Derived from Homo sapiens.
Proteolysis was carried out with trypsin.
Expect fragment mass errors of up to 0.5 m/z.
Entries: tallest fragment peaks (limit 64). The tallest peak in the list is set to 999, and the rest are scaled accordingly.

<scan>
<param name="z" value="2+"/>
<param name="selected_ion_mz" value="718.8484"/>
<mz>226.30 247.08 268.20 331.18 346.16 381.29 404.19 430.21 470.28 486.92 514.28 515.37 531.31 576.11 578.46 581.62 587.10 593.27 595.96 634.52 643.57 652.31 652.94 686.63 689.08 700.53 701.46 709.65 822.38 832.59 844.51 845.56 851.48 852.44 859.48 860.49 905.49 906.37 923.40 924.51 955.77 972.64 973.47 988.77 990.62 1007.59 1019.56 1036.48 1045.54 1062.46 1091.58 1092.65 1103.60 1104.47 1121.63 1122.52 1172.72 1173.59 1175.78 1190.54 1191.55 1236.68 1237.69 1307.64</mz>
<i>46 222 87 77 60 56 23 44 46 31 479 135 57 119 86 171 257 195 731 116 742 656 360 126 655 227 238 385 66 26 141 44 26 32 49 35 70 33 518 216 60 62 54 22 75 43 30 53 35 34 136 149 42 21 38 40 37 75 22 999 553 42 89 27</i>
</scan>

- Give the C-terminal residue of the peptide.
  Aspartate [D].

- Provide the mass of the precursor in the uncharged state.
  The value is 1435.682 Da, the product of (m/z − 1.00728) and 2.

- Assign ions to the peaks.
  247.08 [y2] | 346.16 [y3] | 430.21 [b4] | 514.28 [y5] | 515.37 [y5 M+1] | 576.11 [b5-NH3] | 593.27 [b5] | 595.96 [b11²⁺] | 652.31 [b12²⁺] | 709.65 [parent-H2O²⁺] | 822.38 [b7] | 844.51 [y8] | 845.56 [y8 M+1] | 905.49 [b8-H2O] | 923.40 [b8] | 924.51 [b8 M+1] | 1007.59 [y9] | 1091.58 [b10] | 1103.60 [y10-H2O] | 1121.63 [y10] | 1173.59 [b11-NH3] | 1190.54 [b11] | 1191.55 [b11 M+1] | 1236.68 [y11]

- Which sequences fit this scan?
  #1 AEDNYKTTPAVLD: 0.99

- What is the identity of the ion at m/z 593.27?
  At m/z 593.27 the ion is b5, which denotes the first 5 residues (AEDNY), charge 1+.

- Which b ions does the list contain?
  b4, b5, b7, b8, b10, b11 and b12.